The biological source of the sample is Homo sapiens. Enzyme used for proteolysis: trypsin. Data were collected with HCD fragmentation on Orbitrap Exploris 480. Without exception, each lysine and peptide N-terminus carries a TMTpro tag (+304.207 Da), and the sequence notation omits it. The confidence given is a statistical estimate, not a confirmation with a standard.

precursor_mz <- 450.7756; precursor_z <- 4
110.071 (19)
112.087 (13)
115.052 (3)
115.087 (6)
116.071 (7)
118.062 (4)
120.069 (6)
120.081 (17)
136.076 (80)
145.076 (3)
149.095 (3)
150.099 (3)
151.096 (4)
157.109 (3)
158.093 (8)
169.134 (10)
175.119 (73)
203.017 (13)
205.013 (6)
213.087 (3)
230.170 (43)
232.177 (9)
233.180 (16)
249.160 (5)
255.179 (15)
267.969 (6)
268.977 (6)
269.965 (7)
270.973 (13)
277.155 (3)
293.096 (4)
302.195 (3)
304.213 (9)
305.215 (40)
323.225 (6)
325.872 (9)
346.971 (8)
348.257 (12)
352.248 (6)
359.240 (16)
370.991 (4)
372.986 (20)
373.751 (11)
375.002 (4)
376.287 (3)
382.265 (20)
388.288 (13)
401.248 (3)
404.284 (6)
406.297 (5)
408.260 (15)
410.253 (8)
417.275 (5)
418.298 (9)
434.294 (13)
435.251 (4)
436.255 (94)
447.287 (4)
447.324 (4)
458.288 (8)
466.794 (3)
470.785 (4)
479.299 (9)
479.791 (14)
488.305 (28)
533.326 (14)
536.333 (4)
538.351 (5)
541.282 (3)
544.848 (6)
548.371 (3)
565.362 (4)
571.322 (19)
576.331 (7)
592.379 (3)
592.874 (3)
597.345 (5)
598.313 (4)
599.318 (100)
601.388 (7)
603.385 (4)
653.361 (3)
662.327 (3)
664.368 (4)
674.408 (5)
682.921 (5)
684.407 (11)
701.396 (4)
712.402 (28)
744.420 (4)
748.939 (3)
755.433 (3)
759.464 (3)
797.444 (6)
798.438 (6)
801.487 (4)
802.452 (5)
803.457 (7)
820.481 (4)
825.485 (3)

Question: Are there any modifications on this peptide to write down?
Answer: No modification to report.

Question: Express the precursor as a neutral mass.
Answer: In daltons, 1799.073, from (m/z − 1.00728) × 4.

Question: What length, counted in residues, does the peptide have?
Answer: The peptide has 9 residues.

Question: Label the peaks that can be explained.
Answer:
* 112.09 = imm(R-NH3)
* 136.08 = imm(Y)
* 157.11 = y1-H2O
* 158.09 = y1-NH3
* 175.12 = y1
* 213.09 = int. PD
* 249.16 = int. YL-CO
* 255.18 = y3+++
* 277.16 = int. YL
* 305.22 = tag ion
* 325.87 = y5+++
* 373.75 = y3-NH3++
* 382.27 = y3++
* 408.26 = a1
* 436.26 = b1
* 479.30 = y5-H2O++
* 479.79 = y5-NH3++
* 488.31 = y5++
* 536.33 = y6-NH3++
* 544.85 = y6++
* 571.32 = a2
* 592.38 = y7-H2O++
* 592.87 = y7-NH3++
* 599.32 = b2
* 601.39 = y7++
* 674.41 = y8-NH3++
* 682.92 = y8++
* 684.41 = a3
* 712.40 = b3
* 801.49 = int. PDKR
* 825.49 = b4

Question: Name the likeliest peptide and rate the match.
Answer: MYLLPDKRR [99%]

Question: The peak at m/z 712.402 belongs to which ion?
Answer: You are looking at b3 at m/z 712.402, which corresponds to the first 3 residues (MYL), charge 1+.

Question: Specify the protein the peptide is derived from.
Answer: Extended synaptotagmin-2 (ESYT2, A0FGR8), residues 827 to 835.

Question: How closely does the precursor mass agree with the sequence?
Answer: -0.2 ppm, based on a calculated m/z of 450.7757.